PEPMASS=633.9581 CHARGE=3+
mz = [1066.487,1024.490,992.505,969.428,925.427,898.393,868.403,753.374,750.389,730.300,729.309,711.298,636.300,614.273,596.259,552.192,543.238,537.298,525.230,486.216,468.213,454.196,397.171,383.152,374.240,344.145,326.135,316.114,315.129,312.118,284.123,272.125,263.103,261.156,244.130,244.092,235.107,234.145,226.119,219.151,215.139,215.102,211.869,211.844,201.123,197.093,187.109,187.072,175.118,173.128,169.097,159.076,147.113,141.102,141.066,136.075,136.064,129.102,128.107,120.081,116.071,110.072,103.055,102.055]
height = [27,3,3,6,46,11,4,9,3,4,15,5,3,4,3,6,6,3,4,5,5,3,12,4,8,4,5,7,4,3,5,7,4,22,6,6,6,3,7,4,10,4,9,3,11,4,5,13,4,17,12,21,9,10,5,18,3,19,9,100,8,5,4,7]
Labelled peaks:
| m/z | ion |
|---|---|
| 147.11 | y1 |
| 261.16 | y2 |
| 374.24 | y3 |
| 537.30 | y4 |
| 753.37 | y6 |
| 868.40 | y7 |
| 925.43 | y8 |
| 1024.49 | y9 |
| 215.10 | b2 |
| 344.15 | b3 |
| 486.22 | b5 |
| 543.24 | b6 |
| 614.27 | b7 |
| 729.31 | b8 |
| 129.10 | y1-H2O |
| 244.13 | y2-NH3 |
| 197.09 | b2-H2O |
| 326.14 | b3-H2O |
| 397.17 | b4-H2O |
| 468.21 | b5-H2O |
| 525.23 | b6-H2O |
| 596.26 | b7-H2O |
| 711.30 | b8-H2O |
| 116.07 | a1 |
| 187.11 | a2 |
| 159.08 | int AD-CO |
| 187.07 | int AD |
| 235.11 | int DF-CO |
| 244.09 | int GAD |
| 263.10 | int DF |
| 272.13 | int AEA |
| 315.13 | int AGAD |
| 102.06 | imm. E |
| 120.08 | imm. F |
| 136.08 | imm. Y |
Likeliest peptide: E[+14.0157]AEAAGADFVGDTDYINK (confidence 85%)
Elemental formula: C82H122N20O32
Intensity explained: 67%
Backbone bonds with an ion: 14 of 17
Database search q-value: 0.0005
From protein: Large ribosomal subunit protein uL1 (rplA, Q06797)
Position in protein: 86-103
Order not shown by the fragments: E1-A2, T13-D14

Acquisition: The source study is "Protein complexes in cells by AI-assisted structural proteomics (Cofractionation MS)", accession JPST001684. The sample originates from Bacillus subtilis subsp. subtilis str. 168. Sample conditions: strain: 168. Proteolytic enzyme: trypsin. Run on Q Exactive.